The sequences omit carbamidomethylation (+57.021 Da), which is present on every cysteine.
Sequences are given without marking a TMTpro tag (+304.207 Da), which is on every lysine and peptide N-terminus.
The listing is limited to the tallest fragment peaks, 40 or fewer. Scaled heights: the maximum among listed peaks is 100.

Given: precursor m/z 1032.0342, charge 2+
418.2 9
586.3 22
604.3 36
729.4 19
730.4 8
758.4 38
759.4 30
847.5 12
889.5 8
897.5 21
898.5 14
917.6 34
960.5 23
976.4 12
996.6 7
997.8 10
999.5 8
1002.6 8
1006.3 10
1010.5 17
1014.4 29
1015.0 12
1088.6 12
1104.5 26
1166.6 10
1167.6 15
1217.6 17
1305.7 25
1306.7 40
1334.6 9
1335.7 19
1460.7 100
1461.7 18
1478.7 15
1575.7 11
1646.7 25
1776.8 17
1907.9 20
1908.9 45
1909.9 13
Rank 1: GGYFPAPPVDHFADLR (60%)
Explained peaks:
  758.4 y6+
  1166.6 y10+
  1334.6 y12+
  729.4 b4+
  897.5 b6+
  1305.7 b10+
  604.3 y5-NH3+
  976.4 b7-H2O+
  730.4 b4+ isotope
  898.5 b6+ isotope

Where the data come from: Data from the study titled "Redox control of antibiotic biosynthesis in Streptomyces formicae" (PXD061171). The analysed material came from Streptomyces formicae. The sample: material: whole-cell biomass; medium: SFM agar; time: 5 days growth. Proteins were digested with trypsin. Spectra from Orbitrap Eclipse, fragmentation method CID. MS2 resolution: low (0.5 m/z tolerance).